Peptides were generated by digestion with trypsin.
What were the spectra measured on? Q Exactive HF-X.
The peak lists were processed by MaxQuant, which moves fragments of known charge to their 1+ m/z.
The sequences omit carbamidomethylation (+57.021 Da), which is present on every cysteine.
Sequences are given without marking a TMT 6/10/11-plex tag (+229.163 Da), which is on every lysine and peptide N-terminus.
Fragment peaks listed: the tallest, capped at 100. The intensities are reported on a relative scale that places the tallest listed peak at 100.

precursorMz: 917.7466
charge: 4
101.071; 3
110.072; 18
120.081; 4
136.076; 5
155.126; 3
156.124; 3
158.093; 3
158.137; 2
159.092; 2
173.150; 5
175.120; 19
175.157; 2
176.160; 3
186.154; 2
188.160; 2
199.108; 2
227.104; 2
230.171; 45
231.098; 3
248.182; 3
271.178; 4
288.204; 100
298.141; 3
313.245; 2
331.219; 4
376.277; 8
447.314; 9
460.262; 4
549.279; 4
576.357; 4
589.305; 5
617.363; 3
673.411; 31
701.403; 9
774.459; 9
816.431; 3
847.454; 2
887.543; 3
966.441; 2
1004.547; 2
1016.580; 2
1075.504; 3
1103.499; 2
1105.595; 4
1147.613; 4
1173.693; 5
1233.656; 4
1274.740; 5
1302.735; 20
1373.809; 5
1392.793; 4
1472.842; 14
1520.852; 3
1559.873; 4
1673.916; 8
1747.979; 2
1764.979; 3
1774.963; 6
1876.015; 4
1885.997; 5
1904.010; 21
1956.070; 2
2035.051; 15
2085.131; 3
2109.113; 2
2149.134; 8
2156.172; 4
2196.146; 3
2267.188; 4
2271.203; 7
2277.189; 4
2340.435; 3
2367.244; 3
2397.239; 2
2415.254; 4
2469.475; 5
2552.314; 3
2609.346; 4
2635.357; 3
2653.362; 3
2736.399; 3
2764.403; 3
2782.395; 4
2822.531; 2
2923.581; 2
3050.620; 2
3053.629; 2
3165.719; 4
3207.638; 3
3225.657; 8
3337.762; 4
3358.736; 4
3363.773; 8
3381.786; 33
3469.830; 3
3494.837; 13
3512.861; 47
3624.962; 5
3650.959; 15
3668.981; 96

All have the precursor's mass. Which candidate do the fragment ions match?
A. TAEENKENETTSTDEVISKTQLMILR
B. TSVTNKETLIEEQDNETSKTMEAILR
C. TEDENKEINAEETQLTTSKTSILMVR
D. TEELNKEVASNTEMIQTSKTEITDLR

Answer: D
The b and y ion matches total 5 for A, 6 for B, 4 for C and 24 for D.

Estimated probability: 99%
Annotated peaks: y1 = 175.120 | y2 = 288.204 | y5 = 617.363 | y7 = 847.454 | y10 = 1392.793 | y11 = 1520.852 | y13 = 1764.979 | y16 = 2109.113 | y17 = 2196.146 | y18 = 2267.188 | y25 = 3337.762 | b1 = 331.219 | b2 = 460.262 | b3 = 589.305 | b5 = 816.431 | b6 = 1173.693 | b7 = 1302.735 | b8++ = 701.403 | b9 = 1472.842 | b10 = 1559.873 | b11 = 1673.916 | b12 = 1774.963 | b13 = 1904.010 | b14 = 2035.051 | y1-NH3 = 158.093 | y2-NH3 = 271.178 | y14-H2O = 1876.015 | b13-H2O = 1885.997 | b24-NH3 = 3363.773 | a7 = 1274.740 | imm(Q) = 101.071 | intact tag = 230.171